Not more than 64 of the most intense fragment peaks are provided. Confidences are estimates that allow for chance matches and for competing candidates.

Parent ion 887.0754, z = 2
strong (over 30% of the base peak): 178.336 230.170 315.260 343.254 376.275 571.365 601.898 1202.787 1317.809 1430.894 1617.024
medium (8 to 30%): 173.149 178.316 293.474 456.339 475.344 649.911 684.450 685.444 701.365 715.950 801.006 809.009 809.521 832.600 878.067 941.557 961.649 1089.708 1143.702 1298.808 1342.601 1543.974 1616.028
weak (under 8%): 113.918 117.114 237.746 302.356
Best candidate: (tmt)-IIDIQEK(tmt)VK(tmt)
Assignment confidence: 99%
Next best: nothing close
PTMs: a TMT 6/10/11-plex tag on the N-terminus, a TMT 6/10/11-plex tag on K7 and a TMT 6/10/11-plex tag on K9
Chemical formula: C73[13C]12H148N15[15N]3O21
Precursor error: -1.0 ppm
Intensity explained: 71%
Cleavages seen: 8 of 8
From protein: Nucleoprotein TPR (TPR, P12270)
Position in protein: 1421-1429
Taxon: Homo sapiens
Precursor neutral mass: 1772.136 Da
Residues the ladder does not order: none
Annotated peaks:
230.170: cleaved tag
315.260: a1
343.254: b1
376.275: y1
456.339: b2
475.344: y2
571.365: b3
601.898: y6^2
649.911: b7^2
684.450: b4
715.950: y8^2
832.600: y3
878.067: p-H2O^2
941.557: b6
961.649: y4
1089.708: y5
1202.787: y6
1298.808: b7
1317.809: y7
1430.894: y8

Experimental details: The material is from Homo sapiens. Recorded for this sample: material: cultured cells. Cleavage enzyme: trypsin. Instrument and fragmentation method: Orbitrap Fusion Lumos, HCD.